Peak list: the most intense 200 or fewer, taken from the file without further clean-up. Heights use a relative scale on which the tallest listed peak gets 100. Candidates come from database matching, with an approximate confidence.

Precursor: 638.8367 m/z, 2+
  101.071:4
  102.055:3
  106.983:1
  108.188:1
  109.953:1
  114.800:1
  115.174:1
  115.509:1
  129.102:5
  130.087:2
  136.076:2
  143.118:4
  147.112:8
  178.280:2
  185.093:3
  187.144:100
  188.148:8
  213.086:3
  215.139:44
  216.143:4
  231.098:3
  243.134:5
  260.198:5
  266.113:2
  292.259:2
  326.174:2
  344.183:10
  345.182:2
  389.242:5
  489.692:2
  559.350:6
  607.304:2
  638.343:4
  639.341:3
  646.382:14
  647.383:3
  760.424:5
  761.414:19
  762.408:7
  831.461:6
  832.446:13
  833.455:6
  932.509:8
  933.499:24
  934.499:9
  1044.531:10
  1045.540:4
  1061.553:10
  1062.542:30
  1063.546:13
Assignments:
y1	147.112
y2	260.198
y3	389.242
y5	559.350
y6	646.382
y7	761.414
y8	832.446
y9	933.499
y10	1062.542
b2	215.139
b3	344.183
y1-H2O	129.102
y1-NH3	130.087
y10-H2O	1044.531
b3-H2O	326.174
a2	187.144
internal ET-H2O	213.086
internal ET	231.098
internal LE	243.134
immonium E	102.055
a2 13C	188.148
b2 13C	216.143
y6 13C	647.383
y8 13C	833.455
y9 13C	934.499
y10-H2O 13C	1045.540
y10 13C	1063.546
Candidate: TLETAN[+0.9840]SGLELK (95%)
PTMs: deamidation on N6; Theoretical neutral mass: 1275.6558 Da; Mass error: +2.4 ppm; Share of listed intensity explained: 83%; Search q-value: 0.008; Neutral mass: 1275.659 Da

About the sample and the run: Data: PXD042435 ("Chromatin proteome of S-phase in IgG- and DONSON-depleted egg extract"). Organism(s): Xenopus laevis. Conditions of this sample: material: egg extract replicating chromatin; fraction: band 09. Proteolysis: trypsin. The instrument used was Orbitrap Fusion Lumos.